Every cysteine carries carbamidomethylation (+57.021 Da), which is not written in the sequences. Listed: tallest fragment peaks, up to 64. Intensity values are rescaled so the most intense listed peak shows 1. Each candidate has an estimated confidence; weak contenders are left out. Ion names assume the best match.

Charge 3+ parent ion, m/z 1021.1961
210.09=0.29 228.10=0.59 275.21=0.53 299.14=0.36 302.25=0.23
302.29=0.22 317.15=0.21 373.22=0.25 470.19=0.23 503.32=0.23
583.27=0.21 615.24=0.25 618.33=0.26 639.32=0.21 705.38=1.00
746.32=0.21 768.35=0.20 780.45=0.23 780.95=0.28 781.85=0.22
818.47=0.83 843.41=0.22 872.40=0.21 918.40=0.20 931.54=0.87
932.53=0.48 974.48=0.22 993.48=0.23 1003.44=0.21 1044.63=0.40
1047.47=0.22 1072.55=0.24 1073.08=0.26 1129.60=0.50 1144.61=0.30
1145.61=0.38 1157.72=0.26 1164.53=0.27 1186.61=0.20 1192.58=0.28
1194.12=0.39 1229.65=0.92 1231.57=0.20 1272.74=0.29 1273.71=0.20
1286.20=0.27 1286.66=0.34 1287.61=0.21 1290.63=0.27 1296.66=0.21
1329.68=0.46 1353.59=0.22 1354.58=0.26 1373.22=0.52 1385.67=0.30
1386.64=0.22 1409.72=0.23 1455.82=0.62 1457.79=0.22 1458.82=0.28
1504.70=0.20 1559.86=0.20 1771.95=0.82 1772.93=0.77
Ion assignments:
y2: 275.21
y4: 503.32
y6: 705.38
y7: 818.47
y8: 931.54
y9: 1044.63
y10: 1157.72
y11: 1272.74
y12: 1458.82
y13: 1559.86
y13²⁺: 780.45
y15: 1771.95
y20²⁺: 1129.60
y21²⁺: 1194.12
y22²⁺: 1229.65
y23²⁺: 1286.20
y24²⁺: 1329.68
y25²⁺: 1373.22
b4: 317.15
b11: 918.40
b14: 1290.63
b3-H2O: 228.10
b4-H2O: 299.14
b27-NH3²⁺: 1385.67
internal PFK: 373.22
internal PDTWD: 615.24
y13²⁺ 13C: 780.95
Likeliest peptide: GSTASSLAEGGPFKPDTWDILLISDLDKK
Conf.: 0.99
Calculated monoisotopic mass: 3060.5655 Da | Precursor mass error: +0.3 ppm | Bond coverage: 18 of 28 | Protein: Apyrase family protein (Esi_0055_0091, D7G4A7) | Taxon: Ectocarpus siliculosus | Observed mass: 3060.566 Da | Residues whose order the peaks leave open: G1-A4, P12-K14, P15-D16, S24-D25, L26-D27

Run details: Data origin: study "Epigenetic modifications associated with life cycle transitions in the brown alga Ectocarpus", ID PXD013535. The sample is from Ectocarpus siliculosus. The sample: strain: Ec32; material: histones from isolated nuclei; extract: acid-extracted histones, SDS-PAGE gel band, protease digest. Cleavage enzyme: trypsin. MS/MS on Q Exactive HF-X, fragmentation by HCD.